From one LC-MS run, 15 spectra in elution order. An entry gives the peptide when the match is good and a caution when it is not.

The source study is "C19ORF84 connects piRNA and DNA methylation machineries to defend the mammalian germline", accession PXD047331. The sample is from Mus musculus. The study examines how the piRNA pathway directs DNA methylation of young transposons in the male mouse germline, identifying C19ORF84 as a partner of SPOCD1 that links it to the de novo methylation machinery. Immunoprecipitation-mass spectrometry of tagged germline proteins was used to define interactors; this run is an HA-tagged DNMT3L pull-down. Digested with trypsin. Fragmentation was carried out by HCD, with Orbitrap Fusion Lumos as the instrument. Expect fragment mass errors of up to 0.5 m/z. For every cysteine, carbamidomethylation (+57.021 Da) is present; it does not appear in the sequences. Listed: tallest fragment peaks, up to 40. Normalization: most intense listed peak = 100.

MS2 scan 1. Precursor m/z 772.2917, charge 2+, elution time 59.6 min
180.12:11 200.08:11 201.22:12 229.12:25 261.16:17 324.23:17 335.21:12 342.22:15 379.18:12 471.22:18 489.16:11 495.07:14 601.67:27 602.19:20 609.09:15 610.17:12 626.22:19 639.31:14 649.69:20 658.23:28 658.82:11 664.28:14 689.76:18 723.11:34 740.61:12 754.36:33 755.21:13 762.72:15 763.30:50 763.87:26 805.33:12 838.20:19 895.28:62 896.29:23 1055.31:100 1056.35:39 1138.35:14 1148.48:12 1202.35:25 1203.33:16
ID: EVLM(ox)CGN(deam)NNCCR
Probability correct: 65%
Alternatives: EVLM(ox)CGNNN(deam)CCR, 25%; EVLM(ox)CGNN(deam)NCCR, 10%
Too few site-determining ions to place the modification firmly.
Peak annotations for the leading candidate:
201.22 → a2
229.12 → b2
324.23 → b3-H2O
335.21 → y2
342.22 → b3
471.22 → b4-H2O
489.16 → b4
495.07 → y3
601.67 → y9 2+
609.09 → y4
658.23 → y10 2+
723.11 → y5
763.30 → p-H2O 2+
838.20 → y6
895.28 → y7
896.29 → y7 M+1
1055.31 → y8
1056.35 → y8 M+1
1202.35 → y9
1203.33 → y9 M+1

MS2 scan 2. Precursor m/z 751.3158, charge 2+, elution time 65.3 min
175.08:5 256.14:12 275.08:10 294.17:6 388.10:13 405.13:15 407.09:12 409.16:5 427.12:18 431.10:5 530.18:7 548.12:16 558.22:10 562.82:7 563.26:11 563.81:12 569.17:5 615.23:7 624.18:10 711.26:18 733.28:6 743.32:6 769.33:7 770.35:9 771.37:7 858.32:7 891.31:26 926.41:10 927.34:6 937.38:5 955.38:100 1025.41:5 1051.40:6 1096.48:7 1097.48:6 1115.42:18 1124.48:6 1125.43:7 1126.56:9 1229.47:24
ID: M(ox)EQAVENFNCSR selected as M+1
Probability correct: 80%
Peak annotations:
175.08 → y1
388.10 → b3-NH3
405.13 → b3
558.22 → b5-NH3
926.41 → y7
927.34 → y7 M+1
937.38 → a8
1025.41 → y8
1051.40 → a9
1096.48 → y9
1097.48 → y9 M+1

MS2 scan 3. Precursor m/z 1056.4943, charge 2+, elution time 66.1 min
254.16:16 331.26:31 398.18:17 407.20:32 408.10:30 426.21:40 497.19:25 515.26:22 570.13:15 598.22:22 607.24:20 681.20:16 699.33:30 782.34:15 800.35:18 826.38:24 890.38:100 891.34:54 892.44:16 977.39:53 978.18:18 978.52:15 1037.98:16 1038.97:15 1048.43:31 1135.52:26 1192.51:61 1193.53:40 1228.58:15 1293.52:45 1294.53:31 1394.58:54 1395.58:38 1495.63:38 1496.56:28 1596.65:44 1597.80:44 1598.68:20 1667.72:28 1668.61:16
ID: ATVTAATTTTGSASPGEM(ox)EPSK selected as M+1
Probability correct: 98%
Peak annotations:
254.16 → b3-H2O
331.26 → y3
426.21 → b5-H2O
497.19 → b6-H2O
515.26 → b6
598.22 → b7-H2O
607.24 → y5
699.33 → b8-H2O
800.35 → b9-H2O
890.38 → y8
891.34 → y8 M+1
977.39 → y9
1048.43 → y10
1135.52 → y11
1192.51 → y12
1193.53 → y12 M+1
1293.52 → y13
1294.53 → y13 M+1
1394.58 → y14
1395.58 → y14 M+1
1495.63 → y15
1496.56 → y15 M+1
1596.65 → y16
1597.80 → y16 M+1
1667.72 → y17
1668.61 → y17 M+1

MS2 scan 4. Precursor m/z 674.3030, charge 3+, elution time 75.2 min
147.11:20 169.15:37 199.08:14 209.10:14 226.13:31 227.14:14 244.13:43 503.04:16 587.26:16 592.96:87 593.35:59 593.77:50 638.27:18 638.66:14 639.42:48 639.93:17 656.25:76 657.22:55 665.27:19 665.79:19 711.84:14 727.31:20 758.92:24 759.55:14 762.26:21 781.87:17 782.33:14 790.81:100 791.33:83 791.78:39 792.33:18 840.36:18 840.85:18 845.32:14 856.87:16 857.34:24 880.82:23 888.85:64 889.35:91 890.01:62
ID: ENPVGTFHCSM(ox)SPGNLEK selected as M+1
Probability correct: 98%
Peak annotations:
147.11 → y1
226.13 → b2-H2O
244.13 → b2
592.96 → y16 3+
638.27 → y11 2+
711.84 → y12 2+
727.31 → b7-H2O or y7-NH3
759.55 → b14 2+
762.26 → y13 2+
781.87 → y14-H2O 2+
790.81 → y14 2+
840.85 → y15 2+
889.35 → y16 2+

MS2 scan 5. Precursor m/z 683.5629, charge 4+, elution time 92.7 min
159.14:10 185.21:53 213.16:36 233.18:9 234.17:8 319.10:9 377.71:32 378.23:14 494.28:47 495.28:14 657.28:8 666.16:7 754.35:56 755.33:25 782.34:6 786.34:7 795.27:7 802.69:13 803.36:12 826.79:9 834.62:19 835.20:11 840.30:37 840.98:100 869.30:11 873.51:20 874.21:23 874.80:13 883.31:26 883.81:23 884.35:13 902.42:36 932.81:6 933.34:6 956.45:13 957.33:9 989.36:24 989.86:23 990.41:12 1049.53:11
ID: IVLN(deam)GHEEQNHESTWSDPYPYSK
Probability correct: 50%
Alternatives: IVLNGHEEQN(deam)HESTWSDPYPYSK, 20%; IVLNGHEEQ(deam)NHESTWSDPYPYSK, 5%
Too few site-determining ions to place the modification firmly.
Peak annotations for the leading candidate:
159.14 → imm. W
185.21 → a2
213.16 → b2
377.71 → y6 2+
494.28 → y4
495.28 → y4 M+1
657.28 → y5
666.16 → y11 2+
754.35 → y6
755.33 → y6 M+1
786.34 → b14-H2O 2+
795.27 → b14 2+
802.69 → y20 3+
840.30 → y21 3+
869.30 → y7
873.51 → y22 3+
956.45 → y8
957.33 → y8 M+1
989.36 → b17 2+

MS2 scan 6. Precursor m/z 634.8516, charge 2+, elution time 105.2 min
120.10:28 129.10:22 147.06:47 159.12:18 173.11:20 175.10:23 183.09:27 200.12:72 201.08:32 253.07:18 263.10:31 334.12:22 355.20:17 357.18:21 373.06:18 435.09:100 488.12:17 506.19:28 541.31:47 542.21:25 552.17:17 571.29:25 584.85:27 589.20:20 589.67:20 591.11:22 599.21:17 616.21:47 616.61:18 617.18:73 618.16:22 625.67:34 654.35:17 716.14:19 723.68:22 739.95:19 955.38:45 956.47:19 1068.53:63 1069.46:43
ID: AQLDDALPSPLK selected as M+1
Probability correct: 99%
Peak annotations:
129.10 → y1-H2O
147.06 → y1
183.09 → b2-NH3
200.12 → b2
357.18 → y3
541.31 → y5
625.67 → p-H2O 2+
654.35 → y6
955.38 → y9
956.47 → y9 M+1
1068.53 → y10
1069.46 → y10 M+1

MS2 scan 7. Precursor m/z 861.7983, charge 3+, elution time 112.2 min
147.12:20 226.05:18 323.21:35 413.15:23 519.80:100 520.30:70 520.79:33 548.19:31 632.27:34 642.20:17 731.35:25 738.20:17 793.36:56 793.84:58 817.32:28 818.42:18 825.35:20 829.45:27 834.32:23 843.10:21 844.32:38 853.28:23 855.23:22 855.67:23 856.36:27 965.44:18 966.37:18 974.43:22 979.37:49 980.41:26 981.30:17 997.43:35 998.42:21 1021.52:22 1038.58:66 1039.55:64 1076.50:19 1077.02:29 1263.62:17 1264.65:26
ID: GAAAAAAGQAGTVPPGAPGAPPLPGM(ox)AIVK selected as M+1
Probability correct: 65%
Alternatives: GAAAAAAGQAGTVPPGAPGAPPLP(ox)GMAIVK selected as M+1, 25%
Too few site-determining ions to place the modification firmly.
Peak annotations for the leading candidate:
147.12 → y1
413.15 → b6
519.80 → y10 2+
632.27 → y13 2+
731.35 → y7
793.84 → y17 2+
843.10 → y18 2+
844.32 → y8
855.67 → p-H2O 3+
979.37 → b13-H2O
997.43 → b13
998.42 → b13 M+1
1021.52 → y22 2+ or y10-NH3
1038.58 → y10
1076.50 → b14-H2O or y24-H2O 2+
1263.62 → y13

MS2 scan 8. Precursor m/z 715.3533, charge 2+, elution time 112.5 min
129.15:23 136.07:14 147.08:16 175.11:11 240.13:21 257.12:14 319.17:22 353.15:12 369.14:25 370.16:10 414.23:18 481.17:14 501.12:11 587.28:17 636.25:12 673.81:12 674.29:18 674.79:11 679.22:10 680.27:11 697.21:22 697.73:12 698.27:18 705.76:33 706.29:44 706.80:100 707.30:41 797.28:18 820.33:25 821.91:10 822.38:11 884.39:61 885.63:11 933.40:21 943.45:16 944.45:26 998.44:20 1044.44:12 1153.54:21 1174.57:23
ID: QQEVFM(ox)FLTNR selected as M+1
Probability correct: 60%
Peak annotations:
175.11 → y1
240.13 → b2-NH3
257.12 → b2
369.14 → b3-NH3
706.29 → p-H2O 2+
706.80 → p-NH3 2+
797.28 → y6
944.45 → y7

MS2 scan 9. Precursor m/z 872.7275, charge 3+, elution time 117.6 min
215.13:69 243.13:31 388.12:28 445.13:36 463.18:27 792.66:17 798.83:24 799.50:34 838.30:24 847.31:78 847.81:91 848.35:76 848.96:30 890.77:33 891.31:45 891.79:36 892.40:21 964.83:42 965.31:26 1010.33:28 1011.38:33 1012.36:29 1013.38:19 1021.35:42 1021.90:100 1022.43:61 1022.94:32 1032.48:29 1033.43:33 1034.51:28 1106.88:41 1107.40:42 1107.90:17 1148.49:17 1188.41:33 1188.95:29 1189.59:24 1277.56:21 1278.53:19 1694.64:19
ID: EIYGINFSPN(deam)GYHIATGSGDNTCK
Probability correct: 80%
Peak annotations:
215.13 → a2
243.13 → b2
388.12 → b3-H2O
445.13 → b4-H2O
463.18 → b4
798.83 → y15 2+
838.30 → y8
847.31 → y16 2+
890.77 → y17 2+
1010.33 → y10
1021.35 → y19 2+ or b9

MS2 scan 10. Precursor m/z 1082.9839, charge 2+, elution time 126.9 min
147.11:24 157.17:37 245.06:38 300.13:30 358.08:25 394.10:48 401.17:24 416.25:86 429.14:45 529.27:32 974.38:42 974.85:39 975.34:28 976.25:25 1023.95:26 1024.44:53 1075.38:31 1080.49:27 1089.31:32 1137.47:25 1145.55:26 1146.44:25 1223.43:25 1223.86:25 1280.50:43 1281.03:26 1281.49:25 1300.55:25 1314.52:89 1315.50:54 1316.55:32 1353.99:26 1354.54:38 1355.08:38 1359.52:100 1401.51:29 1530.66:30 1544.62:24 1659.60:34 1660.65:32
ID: unknown

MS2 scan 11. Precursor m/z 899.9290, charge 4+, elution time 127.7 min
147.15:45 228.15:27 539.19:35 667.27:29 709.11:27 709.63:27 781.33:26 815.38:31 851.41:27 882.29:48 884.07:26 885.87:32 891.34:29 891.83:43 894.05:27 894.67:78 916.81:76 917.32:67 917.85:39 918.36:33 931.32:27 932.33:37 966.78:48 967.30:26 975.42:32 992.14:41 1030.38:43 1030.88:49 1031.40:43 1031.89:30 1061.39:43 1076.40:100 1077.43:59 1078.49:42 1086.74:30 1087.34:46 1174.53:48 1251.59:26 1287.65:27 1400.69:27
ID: FFLHGDHDGEVYATGGEVQIAM(ox)EPQALYDEIK selected as M+1
Probability correct: 90%
Peak annotations:
147.15 → y1
667.27 → y5
709.63 → b12 2+
851.41 → y7
916.81 → b17 2+
966.78 → b18 2+
967.30 → y17-NH3 2+
975.42 → y17 2+
1030.88 → b19 2+
1076.40 → y9
1077.43 → y9 M+1
1087.34 → b20 2+
1251.59 → b23-H2O 2+

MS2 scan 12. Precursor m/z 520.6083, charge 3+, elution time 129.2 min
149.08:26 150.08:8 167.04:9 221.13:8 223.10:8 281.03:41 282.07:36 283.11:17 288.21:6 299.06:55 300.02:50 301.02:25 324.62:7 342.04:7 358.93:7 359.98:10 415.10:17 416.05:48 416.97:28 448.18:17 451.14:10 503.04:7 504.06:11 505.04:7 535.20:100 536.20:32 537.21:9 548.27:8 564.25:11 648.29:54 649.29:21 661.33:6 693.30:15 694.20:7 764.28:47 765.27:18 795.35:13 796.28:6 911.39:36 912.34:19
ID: AEHLIEAFLSCLR selected as M+1
Probability correct: 99%
Peak annotations:
288.21 → y2
324.62 → y5 2+
448.18 → y3
451.14 → b4
535.20 → y4
536.20 → y4 M+1
564.25 → b5
648.29 → y5
649.29 → y5 M+1
693.30 → b6
694.20 → b6 M+1
764.28 → b7
765.27 → b7 M+1
795.35 → y6
796.28 → y6 M+1
911.39 → b8
912.34 → b8 M+1

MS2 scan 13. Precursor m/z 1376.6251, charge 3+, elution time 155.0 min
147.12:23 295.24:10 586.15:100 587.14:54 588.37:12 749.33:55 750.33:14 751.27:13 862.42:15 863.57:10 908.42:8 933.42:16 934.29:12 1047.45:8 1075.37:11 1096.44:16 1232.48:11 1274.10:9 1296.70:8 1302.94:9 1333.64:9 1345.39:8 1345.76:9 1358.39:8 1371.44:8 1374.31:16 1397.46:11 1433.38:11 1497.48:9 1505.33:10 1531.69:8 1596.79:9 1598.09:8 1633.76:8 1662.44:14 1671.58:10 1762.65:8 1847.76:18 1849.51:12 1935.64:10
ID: M(ox)SDSADKPIDNDAEGVWSPDIEQSFQEALAIYPPCGR selected as M+3
Probability correct: 85%
Peak annotations:
586.15 → y5
749.33 → y6
750.33 → y6 M+1
862.42 → y7
863.57 → y7 M+1
933.42 → y8
1047.45 → y18 2+
1096.44 → y19 2+
1232.48 → y21 2+
1302.94 → b24 2+
1596.79 → b29 2+
1633.76 → a16
1847.76 → b17

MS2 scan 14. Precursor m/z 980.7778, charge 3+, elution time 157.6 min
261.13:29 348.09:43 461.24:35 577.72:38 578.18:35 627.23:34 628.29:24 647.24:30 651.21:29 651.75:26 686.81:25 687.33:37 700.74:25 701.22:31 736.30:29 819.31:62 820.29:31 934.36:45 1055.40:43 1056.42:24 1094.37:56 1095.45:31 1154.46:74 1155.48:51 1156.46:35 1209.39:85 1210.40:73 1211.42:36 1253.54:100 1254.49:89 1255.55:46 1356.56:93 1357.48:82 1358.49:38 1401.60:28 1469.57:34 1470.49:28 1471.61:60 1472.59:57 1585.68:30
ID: VELSDHVCDVVFALFDCDGN(deam)GELSNK
Probability correct: 85%
Peak annotations:
261.13 → y2
348.09 → y3
461.24 → y4
577.72 → b10 2+
627.23 → b11 2+
647.24 → y6
700.74 → b12 2+
736.30 → b13 2+
819.31 → y8
820.29 → y8 M+1
934.36 → y9
1055.40 → b9
1056.42 → b9 M+1
1094.37 → y10
1095.45 → y10 M+1
1154.46 → b10
1155.48 → b10 M+1
1209.39 → y11
1210.40 → y11 M+1
1253.54 → b11
1254.49 → b11 M+1
1356.56 → y12 or y24 2+
1469.57 → y13
1470.49 → y13 M+1
1471.61 → b13
1472.59 → b13 M+1

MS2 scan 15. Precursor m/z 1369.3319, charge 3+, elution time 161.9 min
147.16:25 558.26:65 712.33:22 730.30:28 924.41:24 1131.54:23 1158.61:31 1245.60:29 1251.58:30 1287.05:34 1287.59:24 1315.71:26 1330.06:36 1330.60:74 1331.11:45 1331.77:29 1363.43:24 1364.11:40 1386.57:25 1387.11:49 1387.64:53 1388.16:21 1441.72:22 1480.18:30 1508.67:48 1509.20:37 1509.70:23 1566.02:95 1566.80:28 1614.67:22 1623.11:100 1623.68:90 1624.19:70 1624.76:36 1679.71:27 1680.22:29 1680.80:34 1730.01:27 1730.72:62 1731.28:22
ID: TSISEETIDNGWLSALQ(deam)LEAVTYAAQQHETFLPNGDR
Probability correct: 55%
Alternatives: TSISEETIDNGWLSALQLEAVTYAAQQHETFLPNGDR selected as M+1, 20%; TSISEETIDN(deam)GWLSALQLEAVTYAAQQHETFLPNGDR, 10%
The 1 Da shift has two readings: isotope or deamidation.
Peak annotations for the leading candidate:
558.26 → y5
730.30 → b7-H2O
924.41 → y16 2+ or b17 2+
1251.58 → y22 2+
1287.05 → y23 2+
1315.71 → b12-H2O
1330.60 → y24 2+
1363.43 → p-H2O 3+
1387.64 → y25 2+
1441.72 → y12
1480.18 → y26 2+
1508.67 → y27 2+
1566.02 → y28 2+
1614.67 → y29-H2O 2+ or y29-NH3 2+
1623.11 → y29 2+
1680.22 → y30 2+
1730.72 → y31 2+